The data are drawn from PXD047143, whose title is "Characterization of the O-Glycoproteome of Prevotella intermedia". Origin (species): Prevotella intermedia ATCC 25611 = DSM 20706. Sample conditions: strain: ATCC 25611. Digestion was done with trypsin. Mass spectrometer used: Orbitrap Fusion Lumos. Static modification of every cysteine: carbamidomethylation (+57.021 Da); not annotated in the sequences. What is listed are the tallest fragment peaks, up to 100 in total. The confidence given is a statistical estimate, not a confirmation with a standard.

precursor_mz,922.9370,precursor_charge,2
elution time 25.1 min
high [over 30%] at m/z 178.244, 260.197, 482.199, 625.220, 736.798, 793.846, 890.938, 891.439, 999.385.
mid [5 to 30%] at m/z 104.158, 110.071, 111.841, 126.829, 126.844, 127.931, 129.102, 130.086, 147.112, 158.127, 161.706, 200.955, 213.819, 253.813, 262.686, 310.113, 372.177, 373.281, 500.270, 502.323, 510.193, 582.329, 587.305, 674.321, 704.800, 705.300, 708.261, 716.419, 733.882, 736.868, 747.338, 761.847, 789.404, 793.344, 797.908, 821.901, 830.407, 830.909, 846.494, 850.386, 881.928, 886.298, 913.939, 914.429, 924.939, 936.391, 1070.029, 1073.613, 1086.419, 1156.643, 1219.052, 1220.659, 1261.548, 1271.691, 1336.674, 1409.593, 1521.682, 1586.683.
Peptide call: ADEGHDM(+15.99)NISKEEIIK, confident, 99%
Modifications: oxidation on M7
Share of listed intensity explained: 61%
Protein's organism: Prevotella intermedia
Stretches of unproven order: A1-G4, K11-E12
Interpreted peaks:
* 110.071 = immonium H
* 129.102 = y1-H2O
* 130.086 = y1-NH3
* 147.112 = y1
* 260.197 = y2
* 310.113 = int. GHD
* 372.177 = int. EEI
* 373.281 = y3
* 482.199 = a5
* 500.270 = int. KEEI
* 502.323 = y4
* 510.193 = b5
* 625.220 = b6
* 708.261 = b7-CH4SO
* 736.798 = b13^2
* 736.868 = y12^2
* 793.344 = b14^2
* 793.846 = b14^2 M+1
* 846.494 = y7
* 886.298 = b8
* 890.938 = precursor-CH4SO^2
* 891.439 = precursor-CH4SO^2 M+1
* 913.939 = precursor-H2O^2
* 914.429 = precursor-NH3^2
* 999.385 = b9
* 1073.613 = y9
* 1086.419 = b10
* 1220.659 = y10
* 1271.691 = y11-CH4SO
* 1521.682 = b14-CH4SO